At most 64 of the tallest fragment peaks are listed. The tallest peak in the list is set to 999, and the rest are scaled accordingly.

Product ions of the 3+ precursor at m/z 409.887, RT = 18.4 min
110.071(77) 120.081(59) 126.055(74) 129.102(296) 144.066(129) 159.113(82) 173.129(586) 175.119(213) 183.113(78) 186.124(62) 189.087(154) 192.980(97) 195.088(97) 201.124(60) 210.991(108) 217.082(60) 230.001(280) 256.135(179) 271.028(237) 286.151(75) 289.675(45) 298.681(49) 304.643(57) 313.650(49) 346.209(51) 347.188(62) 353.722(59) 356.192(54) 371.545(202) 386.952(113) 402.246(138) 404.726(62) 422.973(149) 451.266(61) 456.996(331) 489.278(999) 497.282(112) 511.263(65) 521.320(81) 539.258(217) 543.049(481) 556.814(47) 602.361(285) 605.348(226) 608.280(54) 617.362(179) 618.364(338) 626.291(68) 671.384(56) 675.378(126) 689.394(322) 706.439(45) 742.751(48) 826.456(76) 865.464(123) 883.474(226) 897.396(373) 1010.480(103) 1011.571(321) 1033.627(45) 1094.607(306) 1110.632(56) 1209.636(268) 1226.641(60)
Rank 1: DTKGHSLSVQR (99%)
Intensity explained: 51%; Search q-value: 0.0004; Precursor neutral mass: 1226.639 Da; Stretches of unproven order: V9-Q10
Matched peaks:
y1	175.12
y3	402.25
y4	489.28
y5	602.36
y6	689.39
y7	826.46
y8	883.47
y9	1011.57
y10++	556.81
y10+++	371.55
b2	217.08
b5	539.26
b6	626.29
b6++	313.65
y2-NH3	286.15
y6-H2O	671.38
y7-H2O++	404.73
y8-H2O	865.46
y9-H2O++	497.28
y10-H2O	1094.61
b6-H2O	608.28
b6-H2O++	304.64
a2	189.09
a5	511.26
int SL-CO	173.13
int SL-H2O	183.11
int KG	186.12
int GH	195.09
int SL	201.12
imm. H	110.07

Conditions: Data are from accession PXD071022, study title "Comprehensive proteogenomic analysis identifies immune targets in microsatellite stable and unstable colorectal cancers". Sample organism: Homo sapiens. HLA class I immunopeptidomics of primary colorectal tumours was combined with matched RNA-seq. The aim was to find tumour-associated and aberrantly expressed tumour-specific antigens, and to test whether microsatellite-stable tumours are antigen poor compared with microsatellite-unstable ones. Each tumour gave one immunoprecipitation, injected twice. Experimental condition: material: primary tumor tissue (colon); clinical group: colorectal adenocarcinoma; extract: HLA class I peptides (W6/32 immunoprecipitation). Which protease was used? None; the peptides were measured undigested. Mass spectrometer used: Orbitrap Ascend.